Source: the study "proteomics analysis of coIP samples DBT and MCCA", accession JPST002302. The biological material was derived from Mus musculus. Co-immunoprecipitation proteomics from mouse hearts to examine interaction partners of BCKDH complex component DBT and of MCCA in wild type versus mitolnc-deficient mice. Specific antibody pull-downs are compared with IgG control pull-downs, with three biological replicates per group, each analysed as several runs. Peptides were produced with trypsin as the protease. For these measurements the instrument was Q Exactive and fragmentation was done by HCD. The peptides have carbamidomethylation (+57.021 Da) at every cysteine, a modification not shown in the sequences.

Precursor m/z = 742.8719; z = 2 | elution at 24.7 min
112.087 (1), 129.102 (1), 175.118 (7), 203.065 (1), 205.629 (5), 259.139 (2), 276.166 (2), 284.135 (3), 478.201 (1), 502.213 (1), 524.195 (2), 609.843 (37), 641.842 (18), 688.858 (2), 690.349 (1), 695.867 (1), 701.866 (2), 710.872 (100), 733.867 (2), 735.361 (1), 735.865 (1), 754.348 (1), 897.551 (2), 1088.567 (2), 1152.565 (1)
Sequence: SDIGEVILVGGM(+15.99)TR and a sodium ion in place of a proton (+21.982 Da), position not fixed by the fragments [about even]
Neutral mass: 1483.729 Da
Peak identities:
710.872  p-CH4SO²⁺
609.843  y12-CH4SO²⁺
641.842  y12²⁺
175.118  y1
259.139  y2-NH3
524.195  b5
733.867  p-H2O²⁺
276.166  y2
897.551  y9-CH4SO
690.349  y13-H2O²⁺
203.065  b2
1152.565  y11-NH3
112.087  imm. R-NH3